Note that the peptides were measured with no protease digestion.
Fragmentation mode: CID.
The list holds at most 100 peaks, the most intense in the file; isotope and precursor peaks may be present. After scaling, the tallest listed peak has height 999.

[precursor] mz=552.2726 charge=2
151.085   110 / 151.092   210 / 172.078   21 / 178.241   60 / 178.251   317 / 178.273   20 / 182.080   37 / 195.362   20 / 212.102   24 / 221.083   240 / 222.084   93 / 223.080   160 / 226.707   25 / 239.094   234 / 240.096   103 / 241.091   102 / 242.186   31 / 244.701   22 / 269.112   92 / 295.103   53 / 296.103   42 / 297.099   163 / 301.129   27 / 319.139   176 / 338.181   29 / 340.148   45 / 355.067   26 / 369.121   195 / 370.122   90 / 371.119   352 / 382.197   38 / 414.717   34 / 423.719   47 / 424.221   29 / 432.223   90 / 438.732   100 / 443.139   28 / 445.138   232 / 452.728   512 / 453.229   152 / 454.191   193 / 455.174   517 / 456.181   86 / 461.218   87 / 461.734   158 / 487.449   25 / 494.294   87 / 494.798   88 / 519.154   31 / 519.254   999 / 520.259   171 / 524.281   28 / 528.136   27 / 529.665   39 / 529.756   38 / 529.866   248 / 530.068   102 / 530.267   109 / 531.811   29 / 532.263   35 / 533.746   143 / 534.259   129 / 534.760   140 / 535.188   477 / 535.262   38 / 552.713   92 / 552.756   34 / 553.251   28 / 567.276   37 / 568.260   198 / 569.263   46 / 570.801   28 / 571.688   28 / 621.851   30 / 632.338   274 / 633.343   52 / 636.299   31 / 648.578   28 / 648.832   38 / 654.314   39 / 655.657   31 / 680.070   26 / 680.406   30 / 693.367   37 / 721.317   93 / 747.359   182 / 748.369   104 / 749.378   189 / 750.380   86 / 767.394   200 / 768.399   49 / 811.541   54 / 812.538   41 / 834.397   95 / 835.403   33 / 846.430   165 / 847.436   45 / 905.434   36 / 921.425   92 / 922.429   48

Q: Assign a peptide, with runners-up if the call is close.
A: NEIDIHSIY
Match probability: 99%

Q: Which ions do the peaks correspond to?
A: [(182.080, "y1"), (338.181, "internal IHS"), (340.148, "b3-NH3"), (382.197, "y3"), (452.728, "b8-H2O^2"), (453.229, "b8-H2O^2 isotope"), (454.191, "b4-H2O"), (455.174, "b4-NH3"), (456.181, "b4-NH3 isotope"), (461.734, "b8^2"), (519.254, "y4"), (520.259, "y4 isotope"), (567.276, "b5-H2O"), (568.260, "b5-NH3"), (569.263, "b5-NH3 isotope"), (632.338, "y5"), (633.343, "y5 isotope"), (747.359, "y6"), (748.369, "y6 isotope"), (905.434, "b8-NH3")]